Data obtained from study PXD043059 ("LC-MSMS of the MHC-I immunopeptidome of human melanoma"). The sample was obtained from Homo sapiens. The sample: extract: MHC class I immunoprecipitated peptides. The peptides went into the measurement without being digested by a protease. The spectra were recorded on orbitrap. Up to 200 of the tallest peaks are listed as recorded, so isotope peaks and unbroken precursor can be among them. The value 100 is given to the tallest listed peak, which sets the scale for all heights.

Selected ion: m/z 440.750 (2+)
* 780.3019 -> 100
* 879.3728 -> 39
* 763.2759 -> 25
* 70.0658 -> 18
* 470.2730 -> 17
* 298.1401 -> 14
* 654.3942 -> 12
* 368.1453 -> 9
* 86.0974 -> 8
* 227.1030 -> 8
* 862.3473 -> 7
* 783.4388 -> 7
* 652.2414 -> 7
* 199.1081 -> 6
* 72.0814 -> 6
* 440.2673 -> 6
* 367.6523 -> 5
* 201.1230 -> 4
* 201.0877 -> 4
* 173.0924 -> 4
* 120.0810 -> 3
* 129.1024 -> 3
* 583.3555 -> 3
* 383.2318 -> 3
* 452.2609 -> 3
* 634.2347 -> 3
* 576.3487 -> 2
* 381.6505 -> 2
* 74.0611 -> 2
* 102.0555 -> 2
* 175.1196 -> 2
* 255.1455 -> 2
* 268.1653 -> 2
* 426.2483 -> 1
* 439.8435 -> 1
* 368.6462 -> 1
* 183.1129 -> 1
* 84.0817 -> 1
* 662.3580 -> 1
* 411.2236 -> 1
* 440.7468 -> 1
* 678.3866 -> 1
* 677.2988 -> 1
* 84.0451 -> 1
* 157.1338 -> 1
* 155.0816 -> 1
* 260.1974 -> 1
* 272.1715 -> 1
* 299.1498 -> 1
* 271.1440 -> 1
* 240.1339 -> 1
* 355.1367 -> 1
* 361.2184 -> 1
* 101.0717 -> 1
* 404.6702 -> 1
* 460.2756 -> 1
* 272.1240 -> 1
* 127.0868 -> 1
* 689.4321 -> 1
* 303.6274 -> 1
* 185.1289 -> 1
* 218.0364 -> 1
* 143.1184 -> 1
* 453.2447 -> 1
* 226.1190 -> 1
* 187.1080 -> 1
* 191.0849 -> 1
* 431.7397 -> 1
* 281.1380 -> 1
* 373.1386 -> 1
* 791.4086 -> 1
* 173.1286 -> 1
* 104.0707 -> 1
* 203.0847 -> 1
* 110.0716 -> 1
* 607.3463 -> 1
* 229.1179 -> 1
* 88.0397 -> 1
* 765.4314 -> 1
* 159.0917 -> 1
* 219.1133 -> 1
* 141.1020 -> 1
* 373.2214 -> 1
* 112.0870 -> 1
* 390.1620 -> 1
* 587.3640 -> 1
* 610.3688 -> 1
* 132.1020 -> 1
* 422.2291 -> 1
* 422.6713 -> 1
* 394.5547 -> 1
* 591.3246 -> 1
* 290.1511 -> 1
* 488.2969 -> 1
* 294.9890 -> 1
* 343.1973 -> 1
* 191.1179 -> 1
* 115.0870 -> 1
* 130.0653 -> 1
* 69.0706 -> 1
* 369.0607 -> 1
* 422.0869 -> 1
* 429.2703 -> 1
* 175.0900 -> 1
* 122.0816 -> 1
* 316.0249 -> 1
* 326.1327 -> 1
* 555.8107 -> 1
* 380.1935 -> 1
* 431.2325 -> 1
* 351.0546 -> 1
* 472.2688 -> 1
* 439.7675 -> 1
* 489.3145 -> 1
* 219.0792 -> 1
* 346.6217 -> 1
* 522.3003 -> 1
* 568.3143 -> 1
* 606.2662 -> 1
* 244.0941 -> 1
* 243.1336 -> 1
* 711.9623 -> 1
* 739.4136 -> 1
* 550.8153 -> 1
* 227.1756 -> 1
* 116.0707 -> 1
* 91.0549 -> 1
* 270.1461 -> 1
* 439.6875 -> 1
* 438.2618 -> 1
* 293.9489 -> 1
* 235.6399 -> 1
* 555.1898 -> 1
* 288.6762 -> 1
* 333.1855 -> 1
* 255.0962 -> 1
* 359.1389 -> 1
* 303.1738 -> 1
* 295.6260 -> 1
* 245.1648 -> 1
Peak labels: 70.07 [P immonium], 470.27 [y4], 298.14 [b3], 654.39 [y6], 86.10 [L/I immonium], 227.10 [b2], 783.44 [y7], 199.11 [a2], 583.36 [y5], 383.23 [a4], 452.26 [y4-H2O], 74.06 [T immonium], 102.06 [E immonium], 175.12 [y1], 255.15 [y2-NH3], 411.22 [b4], 440.75 [parent++], 84.05 [E-H2O immonium], 272.17 [y2], 453.24 [y4-NH3], 431.74 [parent-H2O++], 765.43 [y7-H2O], 373.22 [y3], 112.09 [R-NH3 immonium], 270.15 [a3], 235.64 [y4++]
Peptide: PEAIPTPR
Match confidence: almost certain
PTMs: none
Chemical formula: C39H65N11O12
Calculated monoisotopic mass: 879.4814 Da
Intensity explained: 29%
Cleavages seen: 7 of 7
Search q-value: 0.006
Neutral mass: 879.485 Da
Residues the ladder does not order: none